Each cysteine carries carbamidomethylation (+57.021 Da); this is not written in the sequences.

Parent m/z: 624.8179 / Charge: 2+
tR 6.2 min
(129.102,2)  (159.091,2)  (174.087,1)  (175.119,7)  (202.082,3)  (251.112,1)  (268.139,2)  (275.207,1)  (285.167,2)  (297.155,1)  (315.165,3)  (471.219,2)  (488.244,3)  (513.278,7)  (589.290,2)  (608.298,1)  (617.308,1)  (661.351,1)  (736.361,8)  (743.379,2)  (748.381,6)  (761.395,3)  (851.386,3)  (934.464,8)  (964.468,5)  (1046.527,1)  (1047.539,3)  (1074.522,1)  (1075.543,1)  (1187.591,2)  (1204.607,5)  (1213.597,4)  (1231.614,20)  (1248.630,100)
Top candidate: QRIDFTPSER [99%]
PTMs: none
Chemical formula: C53H85N17O18
Theoretical neutral mass: 1247.6258 Da
Share of listed intensity explained: 68%
Cleavages seen: 6 of 9
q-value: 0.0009
Measured neutral mass: 1247.621 Da
Residues whose order the peaks leave open: Q1-R2, P7-E9
Fragment matches:
175.119 → y1
268.139 → b2-NH3
285.167 → b2
471.219 → y4-NH3
488.244 → y4
513.278 → b4
589.290 → y5
736.361 → y6
743.379 → b6-H2O
761.395 → b6
851.386 → y7
964.468 → y8
1046.527 → a9
1074.522 → b9
1248.630 → p

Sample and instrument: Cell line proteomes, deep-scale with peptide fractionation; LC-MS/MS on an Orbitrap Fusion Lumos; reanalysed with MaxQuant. Enzymatic digestion was performed using trypsin. The measurements were made on Orbitrap Fusion Lumos.